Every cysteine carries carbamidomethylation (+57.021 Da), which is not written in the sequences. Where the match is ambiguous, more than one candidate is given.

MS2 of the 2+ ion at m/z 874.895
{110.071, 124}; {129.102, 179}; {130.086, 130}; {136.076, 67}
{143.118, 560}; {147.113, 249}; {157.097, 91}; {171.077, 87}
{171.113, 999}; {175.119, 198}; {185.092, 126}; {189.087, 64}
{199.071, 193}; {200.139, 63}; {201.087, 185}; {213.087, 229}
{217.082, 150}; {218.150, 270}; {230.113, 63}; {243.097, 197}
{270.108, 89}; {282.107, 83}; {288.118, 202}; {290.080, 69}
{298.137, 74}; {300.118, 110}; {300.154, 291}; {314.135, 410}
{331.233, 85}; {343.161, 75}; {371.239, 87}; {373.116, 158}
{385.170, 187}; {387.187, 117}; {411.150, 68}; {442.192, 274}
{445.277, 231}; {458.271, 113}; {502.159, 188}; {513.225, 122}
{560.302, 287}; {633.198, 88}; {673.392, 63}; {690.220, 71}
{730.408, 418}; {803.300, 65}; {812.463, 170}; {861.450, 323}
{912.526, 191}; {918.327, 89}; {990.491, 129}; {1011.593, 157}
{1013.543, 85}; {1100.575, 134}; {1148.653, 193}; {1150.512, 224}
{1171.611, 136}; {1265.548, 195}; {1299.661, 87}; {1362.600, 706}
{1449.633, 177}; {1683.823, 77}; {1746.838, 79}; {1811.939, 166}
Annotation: {"147.11": "y1", "218.15": "y2", "331.23": "y3", "445.28": "y4", "560.30": "y5", "673.39": "y6", "730.41": "y7", "861.45": "y8", "990.49": "y9", "1150.51": "y10", "1265.55": "y11", "1362.60": "y12", "1449.63": "y13", "171.11": "b2", "300.15": "b3", "387.19": "b4", "129.10": "y1-18", "130.09": "y1-17", "200.14": "y2-18", "143.12": "a2", "157.10": "int(SP-28)", "185.09": "int(SP)", "189.09": "int(ES-28)", "199.07": "int(ES-18)", "201.09": "int(AE)", "213.09": "int(PD)", "217.08": "int(ES)", "270.11": "int(AES-18)", "282.11": "int(SPD-18)", "288.12": "int(AES)", "290.08": "int(CE)", "300.12": "int(SPD)", "314.14": "int(ESP)", "343.16": "int(IDN)", "373.12": "int(PDC)", "385.17": "int(AESP)", "502.16": "int(PDCE)", "633.20": "int(PDCEM)", "690.22": "int(PDCEMG)"}
Best match: VAESPDCEMGIDNLAK
How sure: 99%
Modifications: only the fixed ones
Formula: C71H117N19O28S2
Calculated monoisotopic mass: 1747.7757 Da
Bonds covered: 14 of 15
From protein: Rac GTPase-activating protein 1 (LOC118269484, A0A9R0EK64)
Residues: 516-531
Organism: Spodoptera frugiperda

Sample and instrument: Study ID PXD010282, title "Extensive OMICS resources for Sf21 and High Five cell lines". Organisms in this study: Spodoptera frugiperda and Trichoplusia ni. Sample details: strain: Sf21; material: cells; extract: tryptic peptides, high pH reversed-phase prefractionated; method: MaxQuant Andromeda peak list, HCD FTMS. The protease used was trypsin. Processing: isotope clusters collapsed and converted to charge 1; other peaks left as measured.